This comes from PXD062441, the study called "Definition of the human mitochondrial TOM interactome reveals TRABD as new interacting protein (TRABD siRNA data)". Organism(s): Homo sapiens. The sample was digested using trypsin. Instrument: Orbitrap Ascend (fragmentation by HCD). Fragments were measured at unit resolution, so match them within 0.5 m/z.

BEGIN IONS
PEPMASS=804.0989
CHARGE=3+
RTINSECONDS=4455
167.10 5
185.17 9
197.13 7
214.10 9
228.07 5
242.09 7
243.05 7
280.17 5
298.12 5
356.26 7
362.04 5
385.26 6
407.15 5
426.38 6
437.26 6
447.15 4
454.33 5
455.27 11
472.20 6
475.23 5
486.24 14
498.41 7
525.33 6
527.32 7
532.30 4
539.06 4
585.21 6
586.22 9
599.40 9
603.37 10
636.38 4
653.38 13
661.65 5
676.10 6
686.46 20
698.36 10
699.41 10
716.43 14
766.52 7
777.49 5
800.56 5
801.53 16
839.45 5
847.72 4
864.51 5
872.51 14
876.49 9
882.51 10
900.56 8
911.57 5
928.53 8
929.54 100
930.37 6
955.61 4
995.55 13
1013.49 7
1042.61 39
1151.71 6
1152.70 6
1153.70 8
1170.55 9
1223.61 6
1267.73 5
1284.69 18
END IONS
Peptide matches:
- QLTEMLPSILNQLGADSLTSLR[+10.0083] (confident)
Monoisotopic mass: 2409.2813 Da
Share of listed intensity explained: 66%
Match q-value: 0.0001
From protein: Transcription factor BTF3 (BTF3, P20290)
Protein's organism: Homo sapiens
Fragment matches: [(185.17, "y1"), (214.10, "a2"), (242.09, "b2"), (298.12, "y2"), (385.26, "y3"), (454.33, "b4-H2O"), (455.27, "b4-NH3"), (472.20, "b4"), (486.24, "y4"), (586.22, "y11 2+ or b5-NH3"), (599.40, "y5"), (603.37, "b5"), (686.46, "y6"), (698.36, "b6-H2O"), (699.41, "y13 2+ or b6-NH3"), (716.43, "b6"), (801.53, "y7"), (872.51, "y8"), (882.51, "b8-H2O"), (900.56, "b8"), (911.57, "y9-H2O"), (929.54, "y9"), (930.37, "y9 isotope"), (995.55, "b9-H2O"), (1042.61, "y10"), (1153.70, "y11-NH3"), (1170.55, "y11"), (1267.73, "y12-NH3"), (1284.69, "y12")]